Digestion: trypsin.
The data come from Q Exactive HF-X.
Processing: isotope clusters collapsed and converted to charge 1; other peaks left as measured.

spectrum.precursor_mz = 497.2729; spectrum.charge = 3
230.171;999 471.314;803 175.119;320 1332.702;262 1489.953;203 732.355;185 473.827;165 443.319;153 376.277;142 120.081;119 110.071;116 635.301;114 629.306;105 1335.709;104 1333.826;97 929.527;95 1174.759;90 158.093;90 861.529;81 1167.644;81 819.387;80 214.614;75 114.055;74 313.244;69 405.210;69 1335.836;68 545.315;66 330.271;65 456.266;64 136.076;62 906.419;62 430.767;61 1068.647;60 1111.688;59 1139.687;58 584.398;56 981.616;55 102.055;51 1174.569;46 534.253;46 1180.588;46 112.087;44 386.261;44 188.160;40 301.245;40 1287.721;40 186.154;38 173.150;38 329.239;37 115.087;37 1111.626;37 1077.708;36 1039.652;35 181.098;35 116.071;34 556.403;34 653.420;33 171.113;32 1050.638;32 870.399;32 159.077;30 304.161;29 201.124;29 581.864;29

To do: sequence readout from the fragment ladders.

Charge 3+ and m/z 497.2729 put the neutral mass of the precursor at 1488.797 Da.

Reading the y ions from the C-terminus, with water plus a proton (19.018) as the start:
y1 175.119: +156.101 = R
y2 304.161: +129.042 = E
y3 405.210: +101.049 = T
y4 534.253: +129.043 = E
y5 635.301: +101.048 = T
y6 732.355: +97.054 = P
y7 819.387: +87.032 = S
y8 906.419: +87.032 = S
The last y ion falls 583.39 short of MH+, which corresponds to a stretch of undetermined residues

The b ions, taken from the N-terminus, build up from a proton (1.007):
b1 114.055: +113.048 = A with the terminal +42.01
b2 471.314: +357.259 = K(+229.16)
b3 584.398: +113.084 = L/I

Peptide: [+42.0106]-AK[+229.1629]ISSPTETER | calculated mass: 1488.799 Da. The mass differences alone cannot distinguish L from I.

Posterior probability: 99%
Labelled peaks: 102.055 immonium E; 112.087 immonium R-NH3; 114.055 b1; 158.093 y1-NH3; 175.119 y1; 230.171 tag ion; 304.161 y2; 405.210 y3; 443.319 a2; 471.314 b2; 534.253 y4; 556.403 a3; 584.398 b3; 635.301 y5; 653.420 b4-H2O; 732.355 y6; 819.387 y7; 906.419 y8